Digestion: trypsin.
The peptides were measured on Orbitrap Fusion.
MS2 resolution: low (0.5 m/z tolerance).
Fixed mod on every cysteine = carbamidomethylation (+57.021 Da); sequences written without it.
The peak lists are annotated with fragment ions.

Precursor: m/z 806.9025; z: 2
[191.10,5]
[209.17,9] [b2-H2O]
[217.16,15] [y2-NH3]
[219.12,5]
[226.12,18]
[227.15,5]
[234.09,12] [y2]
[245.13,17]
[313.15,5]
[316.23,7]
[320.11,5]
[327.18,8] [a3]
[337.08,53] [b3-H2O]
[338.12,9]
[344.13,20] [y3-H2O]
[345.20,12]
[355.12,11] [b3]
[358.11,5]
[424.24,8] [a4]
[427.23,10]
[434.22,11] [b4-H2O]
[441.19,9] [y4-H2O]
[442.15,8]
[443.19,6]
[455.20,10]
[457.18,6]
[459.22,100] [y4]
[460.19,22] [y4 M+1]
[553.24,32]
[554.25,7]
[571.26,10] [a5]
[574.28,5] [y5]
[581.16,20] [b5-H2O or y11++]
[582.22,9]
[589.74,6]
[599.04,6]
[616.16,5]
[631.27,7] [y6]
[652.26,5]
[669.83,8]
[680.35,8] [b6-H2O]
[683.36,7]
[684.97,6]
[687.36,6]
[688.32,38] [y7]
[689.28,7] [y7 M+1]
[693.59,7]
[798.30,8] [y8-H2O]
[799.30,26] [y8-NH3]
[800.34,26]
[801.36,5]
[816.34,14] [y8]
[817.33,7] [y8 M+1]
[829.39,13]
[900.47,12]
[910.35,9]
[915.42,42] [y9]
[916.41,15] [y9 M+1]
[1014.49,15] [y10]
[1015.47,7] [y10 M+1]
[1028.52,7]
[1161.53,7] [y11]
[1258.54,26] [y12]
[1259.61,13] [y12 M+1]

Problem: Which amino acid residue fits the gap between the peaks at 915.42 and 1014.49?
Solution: A difference of 99.07 is observed; it matches valine (V), residue mass 99.07.

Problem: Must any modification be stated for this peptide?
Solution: No, there is none to report.

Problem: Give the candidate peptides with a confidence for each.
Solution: EPQPFVVQGGDPQSK
Chance of being right: 0.99

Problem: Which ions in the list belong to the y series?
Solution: y2, y4, y5, y6, y7, y8, y9, y10, y11 and y12.